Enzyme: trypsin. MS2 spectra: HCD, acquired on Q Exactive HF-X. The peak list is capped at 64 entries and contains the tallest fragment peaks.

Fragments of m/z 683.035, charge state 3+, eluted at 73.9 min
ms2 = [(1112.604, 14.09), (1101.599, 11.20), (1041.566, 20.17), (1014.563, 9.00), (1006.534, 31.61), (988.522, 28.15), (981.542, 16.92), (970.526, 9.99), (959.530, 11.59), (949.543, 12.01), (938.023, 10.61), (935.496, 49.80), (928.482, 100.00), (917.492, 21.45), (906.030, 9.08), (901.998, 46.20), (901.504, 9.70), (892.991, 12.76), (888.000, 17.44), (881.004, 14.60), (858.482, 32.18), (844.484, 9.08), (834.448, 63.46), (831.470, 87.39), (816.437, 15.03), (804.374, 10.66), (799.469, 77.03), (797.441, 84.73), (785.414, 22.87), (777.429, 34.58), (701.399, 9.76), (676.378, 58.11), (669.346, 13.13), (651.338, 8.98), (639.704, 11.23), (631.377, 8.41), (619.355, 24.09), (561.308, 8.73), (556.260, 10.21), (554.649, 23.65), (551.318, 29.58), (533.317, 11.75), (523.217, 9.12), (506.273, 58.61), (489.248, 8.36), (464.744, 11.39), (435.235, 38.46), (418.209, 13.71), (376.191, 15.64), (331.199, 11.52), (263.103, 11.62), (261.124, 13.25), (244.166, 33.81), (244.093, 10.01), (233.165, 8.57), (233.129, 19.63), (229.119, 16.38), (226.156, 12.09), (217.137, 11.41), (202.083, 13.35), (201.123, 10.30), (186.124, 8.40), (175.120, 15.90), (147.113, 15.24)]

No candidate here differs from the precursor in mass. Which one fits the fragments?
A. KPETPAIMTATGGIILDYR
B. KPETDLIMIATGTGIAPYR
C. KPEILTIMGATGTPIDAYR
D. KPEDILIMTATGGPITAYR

B fits best. Match counts for b and y ions: 2 for A, 15 for B, 2 for C and 8 for D.

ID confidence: very high
Peak annotations:
* 175.120 = y1
* 201.123 = internal DL-CO
* 226.156 = b2
* 229.119 = internal DL
* 233.129 = internal PY-CO
* 261.124 = internal PY
* 418.209 = y3-NH3
* 435.235 = y3
* 464.744 = b8²⁺
* 489.248 = y4-NH3
* 506.273 = y4
* 556.260 = internal PETDL
* 619.355 = y5
* 669.346 = internal PETDLI
* 676.378 = y6
* 777.429 = y7
* 797.441 = b7
* 816.437 = y8-H2O
* 834.448 = y8
* 917.492 = y9-H2O
* 928.482 = b8
* 935.496 = y9
* 988.522 = y10-H2O
* 1006.534 = y10
* 1041.566 = b9
* 1101.599 = y11-H2O
* 1112.604 = b10